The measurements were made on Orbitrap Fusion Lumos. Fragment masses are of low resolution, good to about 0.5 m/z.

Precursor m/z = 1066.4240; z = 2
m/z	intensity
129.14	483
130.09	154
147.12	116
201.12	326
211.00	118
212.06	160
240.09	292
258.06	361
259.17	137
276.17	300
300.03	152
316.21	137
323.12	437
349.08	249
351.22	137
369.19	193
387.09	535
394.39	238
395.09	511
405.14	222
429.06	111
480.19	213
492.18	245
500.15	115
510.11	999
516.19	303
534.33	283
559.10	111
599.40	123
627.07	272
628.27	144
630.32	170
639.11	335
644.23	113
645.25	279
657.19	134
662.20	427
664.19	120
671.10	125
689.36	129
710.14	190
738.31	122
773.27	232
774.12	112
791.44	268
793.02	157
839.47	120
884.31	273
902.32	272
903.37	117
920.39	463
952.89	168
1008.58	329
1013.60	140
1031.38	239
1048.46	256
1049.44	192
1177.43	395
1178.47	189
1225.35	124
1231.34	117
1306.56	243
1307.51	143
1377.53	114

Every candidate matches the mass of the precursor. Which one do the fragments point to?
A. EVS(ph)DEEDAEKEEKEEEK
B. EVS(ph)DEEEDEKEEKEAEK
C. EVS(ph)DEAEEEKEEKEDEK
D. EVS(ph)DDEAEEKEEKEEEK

The peptide is EVS(ph)DDEAEEKEEKEEEK (D). b and y ion matches: 11 for A, 3 for B, 2 for C and 13 for D.

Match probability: 99%
Assignments: 129.14 = y(1)-H2O, 920.39 = y(7), 662.20 = y(5), 1177.43 = y(9), 201.12 = a(2), 516.19 = y(4)-H2O or y(8)-H2O²⁺, 276.17 = y(2), 534.33 = y(4), 902.32 = y(7)-H2O, 791.44 = y(6), 1048.46 = y(8), 1306.56 = y(10), 1031.38 = y(8)-NH3, 773.27 = y(6)-H2O, 405.14 = y(3), 1049.44 = y(8) isotope, 1178.47 = y(9) isotope, 1307.51 = y(10) isotope, 657.19 = b(6)-H3PO4, 689.36 = y(11)²⁺, 211.00 = b(2)-H2O, 903.37 = y(7)-H2O isotope, 147.12 = y(1), 1377.53 = y(11), 644.23 = y(5)-H2O, 774.12 = y(6)-H2O isotope